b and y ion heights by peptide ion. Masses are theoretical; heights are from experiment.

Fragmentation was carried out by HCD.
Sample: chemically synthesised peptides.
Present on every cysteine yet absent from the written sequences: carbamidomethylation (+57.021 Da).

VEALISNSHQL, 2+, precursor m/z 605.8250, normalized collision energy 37
132.1019	2	y1
229.1183	100	b2
260.1605	6	y2
300.1554	76	b3
397.2194	23	y3
413.2395	8	b4
484.2514	10	y4
556.2908	3	y10^2
598.2944	7	y5
685.3264	43	y6
798.4105	26	y7
911.4945	8	y8
982.5316	17	y9
1111.5742	2	y10

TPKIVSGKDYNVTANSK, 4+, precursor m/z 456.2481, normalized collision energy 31
147.1128	21	y1
199.1077	7	b2
210.1161	1	y4^2
234.1448	22	y2
260.6399	7	y5^2
270.1812	3	b5^2
310.1741	3	y6^2
313.6972	3	b6^2
327.2027	12	b3
348.1878	25	y3
419.2249	65	y4
440.2867	20	b4
463.7689	5	b9^2
520.2725	100	y5
530.2825	12	b15^3
539.3552	13	b5
545.3006	16	b10^2
570.2882	2	y10^2
574.3124	3	y16^3
598.7990	2	y11^2
602.3220	33	b11^2
619.3409	10	y6
626.3872	5	b6
642.3149	9	y12^2
651.8563	5	b12^2
733.3839	3	y7
811.5036	2	b8
926.5306	2	b9
1011.4742	2	y9

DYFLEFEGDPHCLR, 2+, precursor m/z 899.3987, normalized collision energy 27
175.1190	9	y1
279.0975	38	b2
288.2030	5	y2
426.1660	65	b3
448.2337	11	y3
539.2500	20	b4
565.7560	7	y9^2
585.2926	4	y4
630.2773	10	y10^2
668.2926	20	b5
682.3453	100	y5
686.8193	18	y11^2
760.3536	19	y12^2
797.3723	9	y6
815.3610	7	b6
841.8852	5	y13^2
854.3937	36	y7
944.4036	5	b7
983.4363	30	y8
1001.4251	2	b8
1116.4520	3	b9
1130.5048	48	y9
1259.5474	27	y10
1350.5637	1	b11
1372.6315	8	y11

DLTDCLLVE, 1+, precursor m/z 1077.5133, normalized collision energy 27
229.1183	10	b2
445.1929	13	b4
605.2236	35	b5
718.3076	100	b6
831.3917	92	b7
930.4601	29	b8